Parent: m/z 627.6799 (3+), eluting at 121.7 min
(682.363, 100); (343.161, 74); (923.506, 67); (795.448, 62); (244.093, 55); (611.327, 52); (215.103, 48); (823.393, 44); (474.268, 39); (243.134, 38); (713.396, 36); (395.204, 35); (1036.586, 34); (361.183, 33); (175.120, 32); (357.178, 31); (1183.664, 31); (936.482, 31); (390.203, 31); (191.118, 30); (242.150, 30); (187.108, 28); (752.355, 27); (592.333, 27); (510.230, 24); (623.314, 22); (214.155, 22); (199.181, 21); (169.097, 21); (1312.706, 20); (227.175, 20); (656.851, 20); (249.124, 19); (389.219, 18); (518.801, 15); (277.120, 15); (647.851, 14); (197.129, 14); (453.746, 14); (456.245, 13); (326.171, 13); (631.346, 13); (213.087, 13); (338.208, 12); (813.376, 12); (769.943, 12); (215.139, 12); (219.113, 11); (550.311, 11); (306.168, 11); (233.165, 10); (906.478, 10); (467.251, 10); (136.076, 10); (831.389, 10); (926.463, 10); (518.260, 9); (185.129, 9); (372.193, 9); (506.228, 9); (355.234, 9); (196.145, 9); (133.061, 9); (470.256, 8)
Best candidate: VDQLLEFLQIAHLGER
Confidence: secure, 99%
Runners-up: none
Modifications: none | Calculated monoisotopic mass: 1880.0156 Da | Mass error: +1.2 ppm | Explained intensity: 73% | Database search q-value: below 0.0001 | From protein: Sulfate ABC transporter, ATPase subunit (Pden_1797, A1B300) | Organism: Paracoccus denitrificans | Measured neutral mass: 1880.018 Da | Order not fixed by the main ion series: V1-D2, G14-E15
Peak annotations: 175.120 is y1, 361.183 is y3, 474.268 is y4, 611.327 is y5, 306.168 is y5^2, 682.363 is y6, 795.448 is y7, 923.506 is y8, 1036.586 is y9, 518.801 is y9^2, 1183.664 is y10, 592.333 is y10^2, 1312.706 is y11, 656.851 is y11^2, 713.396 is y12^2, 769.943 is y13^2, 215.103 is b2, 343.161 is b3, 456.245 is b4, 389.219 is y7-H2O^2, 906.478 is y8-NH3, 453.746 is y8-NH3^2, 647.851 is y11-H2O^2, 187.108 is a2, 185.129 is int(IA), 199.181 is int(LL-CO), 214.155 is int(QL-CO), 215.139 is int(LE-CO), 227.175 is int(LL), 242.150 is int(QL), 243.134 is int(LE), 244.093 is int(DQ), 249.124 is int(EF-CO), 277.120 is int(EF), 355.234 is int(QLL), 357.178 is int(DQL), 372.193 is int(LEF-H2O), 390.203 is int(LEF), 518.260 is int(EFLQ)
Apparently also in the isolation window: AFTADPDLILAELDYGR, 3+, precursor 627.32. Ions: 219.113 is b2, 395.204 is y3, 506.228 is b5, 510.230 is y4, 623.314 is y5, 752.355 is y6, 823.393 is y7, 831.389 is b8, 936.482 is y8

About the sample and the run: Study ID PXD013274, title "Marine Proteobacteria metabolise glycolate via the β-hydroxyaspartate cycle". The sample derives from Paracoccus denitrificans PD1222. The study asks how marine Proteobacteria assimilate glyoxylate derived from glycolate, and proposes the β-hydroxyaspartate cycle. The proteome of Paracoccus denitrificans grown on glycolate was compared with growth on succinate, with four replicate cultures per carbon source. Conditions of this sample: strain: PD1222; material: cells; time: mid-exponential phase; extract: SDS lysate, tryptic peptides (SP3). Digestion protease: trypsin. The measurements were made on Q Exactive.